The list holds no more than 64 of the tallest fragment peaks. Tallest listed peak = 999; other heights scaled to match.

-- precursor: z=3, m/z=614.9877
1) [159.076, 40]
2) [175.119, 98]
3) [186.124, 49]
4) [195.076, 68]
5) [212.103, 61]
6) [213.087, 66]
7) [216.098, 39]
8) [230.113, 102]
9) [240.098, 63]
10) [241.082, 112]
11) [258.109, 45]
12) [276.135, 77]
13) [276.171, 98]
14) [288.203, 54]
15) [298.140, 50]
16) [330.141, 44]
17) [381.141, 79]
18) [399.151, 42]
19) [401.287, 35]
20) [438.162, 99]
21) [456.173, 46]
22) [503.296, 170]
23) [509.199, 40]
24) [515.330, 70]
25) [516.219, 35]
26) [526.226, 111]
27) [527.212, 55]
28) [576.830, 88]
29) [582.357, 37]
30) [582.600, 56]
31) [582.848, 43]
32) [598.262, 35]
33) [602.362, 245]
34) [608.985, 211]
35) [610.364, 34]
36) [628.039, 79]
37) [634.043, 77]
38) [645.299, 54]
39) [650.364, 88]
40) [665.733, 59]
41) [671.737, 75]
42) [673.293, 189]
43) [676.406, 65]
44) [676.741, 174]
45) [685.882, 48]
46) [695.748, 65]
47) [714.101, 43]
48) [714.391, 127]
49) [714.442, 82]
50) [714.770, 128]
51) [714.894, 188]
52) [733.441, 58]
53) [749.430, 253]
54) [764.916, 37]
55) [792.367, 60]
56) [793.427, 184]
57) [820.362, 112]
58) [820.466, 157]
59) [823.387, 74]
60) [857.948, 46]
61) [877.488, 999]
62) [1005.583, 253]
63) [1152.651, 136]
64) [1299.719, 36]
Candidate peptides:
- QEGTGAFFKGAFSNILR: 0.99
Modifications: none; Formula: C84H127N23O24; Monoisotopic mass: 1841.9424 Da; Precursor error: -0.6 ppm; Share of listed intensity explained: 72%; Bonds covered: 16 of 16; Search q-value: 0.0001; Protein match: ADP,ATP carrier protein (sesB, Q26365); Measured neutral mass: 1841.941 Da; Order taken from the database: none
Interpreted peaks:
175.119 → y1+
288.203 → y2+
401.287 → y3+
515.330 → y4+
602.362 → y5+
749.430 → y6+
820.466 → y7+
877.488 → y8+
1005.583 → y9+
503.296 → y9++
1152.651 → y10+
576.830 → y10++
1299.719 → y11+
650.364 → y11++
685.882 → y12++
714.391 → y13++
764.916 → y14++
793.427 → y15++
857.948 → y16++
258.109 → b2+
240.098 → b2-H2O+
241.082 → b2-NH3+
399.151 → b4-NH3+
456.173 → b5-NH3+
526.226 → b6-H2O+
527.212 → b6-NH3+
673.293 → b7-H2O+
820.362 → b8-H2O+
230.113 → a2+
608.985 → parent-H2O+++
159.076 → internal GT
186.124 → internal KG
216.098 → internal GTG
276.135 → internal GAF
276.171 → internal FK
714.894 → y13++ M+1

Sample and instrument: Origin (species): Drosophila melanogaster. The peptides come from proteins digested with trypsin. Instrument: Orbitrap Eclipse; fragmentation: HCD.